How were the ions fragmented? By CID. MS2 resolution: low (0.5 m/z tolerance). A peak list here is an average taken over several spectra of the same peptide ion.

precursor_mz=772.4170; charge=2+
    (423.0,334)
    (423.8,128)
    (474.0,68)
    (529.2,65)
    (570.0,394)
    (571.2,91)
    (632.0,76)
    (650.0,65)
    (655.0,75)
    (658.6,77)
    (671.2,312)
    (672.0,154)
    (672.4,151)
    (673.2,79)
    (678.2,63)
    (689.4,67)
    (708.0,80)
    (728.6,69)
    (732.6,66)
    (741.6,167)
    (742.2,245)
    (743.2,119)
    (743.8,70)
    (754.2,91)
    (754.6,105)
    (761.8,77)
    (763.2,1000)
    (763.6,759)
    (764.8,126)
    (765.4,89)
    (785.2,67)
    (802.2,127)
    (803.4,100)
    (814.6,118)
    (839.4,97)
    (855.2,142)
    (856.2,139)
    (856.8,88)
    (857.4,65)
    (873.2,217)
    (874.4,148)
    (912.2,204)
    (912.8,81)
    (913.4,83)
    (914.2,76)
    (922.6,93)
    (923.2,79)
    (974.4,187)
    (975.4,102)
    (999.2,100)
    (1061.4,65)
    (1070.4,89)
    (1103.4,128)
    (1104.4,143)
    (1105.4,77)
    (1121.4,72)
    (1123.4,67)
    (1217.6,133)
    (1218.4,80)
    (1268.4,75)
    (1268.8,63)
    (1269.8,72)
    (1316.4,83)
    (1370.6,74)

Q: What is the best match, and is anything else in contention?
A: NIVFASGLATFFTR, 99%

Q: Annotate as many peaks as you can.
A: y3 423.0, b4 474.0, y4 570.0, b6 632.0, y12++ 658.6, y5 671.2, y6 742.2, y6 isotope 743.2, precursor-H2O++ 763.2, b8-NH3 785.2, b8 802.2, y7 855.2, b9 873.2, y8 912.2, b10 974.4, b10 isotope 975.4, y9 999.2, y10 1070.4, b11-H2O 1103.4, b11-NH3 1104.4, b11-NH3 isotope 1105.4, b11 1121.4, y11 1217.6, y11 isotope 1218.4, b12 1268.4, y12 1316.4